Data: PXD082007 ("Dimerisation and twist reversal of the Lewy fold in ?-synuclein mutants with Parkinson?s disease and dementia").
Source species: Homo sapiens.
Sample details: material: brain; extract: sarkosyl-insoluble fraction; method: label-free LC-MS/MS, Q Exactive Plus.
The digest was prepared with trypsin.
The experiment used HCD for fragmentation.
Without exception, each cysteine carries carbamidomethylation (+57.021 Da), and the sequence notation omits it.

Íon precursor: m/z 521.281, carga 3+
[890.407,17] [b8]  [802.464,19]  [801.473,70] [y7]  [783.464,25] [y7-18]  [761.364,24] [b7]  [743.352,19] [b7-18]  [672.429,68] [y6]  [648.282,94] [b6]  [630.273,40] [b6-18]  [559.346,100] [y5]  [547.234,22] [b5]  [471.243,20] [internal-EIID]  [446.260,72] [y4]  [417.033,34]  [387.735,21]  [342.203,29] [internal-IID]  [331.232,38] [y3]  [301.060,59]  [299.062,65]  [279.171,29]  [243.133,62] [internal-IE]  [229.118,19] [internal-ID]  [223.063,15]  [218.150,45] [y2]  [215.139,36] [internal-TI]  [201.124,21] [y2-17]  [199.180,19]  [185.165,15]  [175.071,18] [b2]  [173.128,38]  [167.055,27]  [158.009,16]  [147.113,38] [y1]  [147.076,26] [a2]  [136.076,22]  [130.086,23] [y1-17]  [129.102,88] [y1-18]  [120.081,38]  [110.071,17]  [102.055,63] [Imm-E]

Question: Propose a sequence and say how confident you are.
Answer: SSDKETIEIIDLAK [99%]

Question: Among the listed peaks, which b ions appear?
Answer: b2, b5, b6, b7 and b8.

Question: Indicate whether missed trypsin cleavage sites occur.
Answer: The enzyme failed to cut after K4, giving a count of 1.

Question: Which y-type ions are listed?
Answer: y1, y2, y3, y4, y5, y6 and y7.